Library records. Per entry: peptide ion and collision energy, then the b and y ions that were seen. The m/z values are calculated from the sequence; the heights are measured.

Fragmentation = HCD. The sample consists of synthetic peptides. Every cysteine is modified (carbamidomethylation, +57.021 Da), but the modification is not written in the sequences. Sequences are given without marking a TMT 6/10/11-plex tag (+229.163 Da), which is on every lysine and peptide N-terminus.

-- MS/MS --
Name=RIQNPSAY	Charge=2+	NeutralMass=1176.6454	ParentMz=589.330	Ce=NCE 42
mz	Height	ion
182.081	63	y1
253.118	19	y2
340.150	10	y3
371.232	94	b4++
386.271	32	b1
419.758	93	b5++
437.203	22	y4
463.274	100	b6++
498.793	18	b7++
499.355	18	b2
627.414	33	b3
741.457	68	b4
925.542	14	b6

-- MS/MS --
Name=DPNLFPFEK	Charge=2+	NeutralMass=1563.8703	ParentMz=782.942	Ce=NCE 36
mz	Height	ion
345.197	78	b1
375.223	2	y4++
376.276	28	y1
442.250	2	b2
505.318	11	y2
556.293	19	b3
652.387	6	y3
669.377	33	b4
749.440	100	y4
816.445	35	b5
896.508	24	y5
913.498	2	b6
1009.592	6	y6
1060.567	2	b7
1123.635	3	y7
1189.609	5	b8
1220.688	29	y8

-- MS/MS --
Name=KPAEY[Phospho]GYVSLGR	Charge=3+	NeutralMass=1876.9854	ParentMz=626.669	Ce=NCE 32
mz	Height	ion
175.119	16	y1
232.140	7	y2
294.218	100	b1++
342.744	3	b2++
345.224	5	y3
378.263	23	b3++
432.257	14	y4
442.784	22	b4++
531.325	6	y5
564.299	7	b5++
587.428	19	b1
592.810	9	b6++
646.290	20	y11++
674.341	17	b7++
694.388	2	y6
723.875	13	b8++
751.410	4	y7
767.391	4	b9++
852.444	9	b11++
994.439	4	y8
1123.482	3	y9
1194.519	3	y10
1291.572	19	y11

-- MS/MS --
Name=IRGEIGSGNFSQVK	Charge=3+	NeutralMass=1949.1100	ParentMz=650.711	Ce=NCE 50
mz	Height	ion
250.181	6	b2++
278.692	4	b3++
343.213	25	b4++
343.254	24	b1
376.276	100	y1
399.755	3	b5++
428.266	9	b6++
471.782	9	b7++
475.344	46	y2
499.355	9	b2
500.293	13	b8++
548.303	1	y8++
556.377	3	b3
557.314	20	b9++
603.403	10	y3
630.849	1	b10++
685.419	18	b4
690.435	15	y4
798.503	4	b5
837.503	2	y5
855.525	5	b6
942.557	5	b7
999.578	11	b8
1113.621	17	b9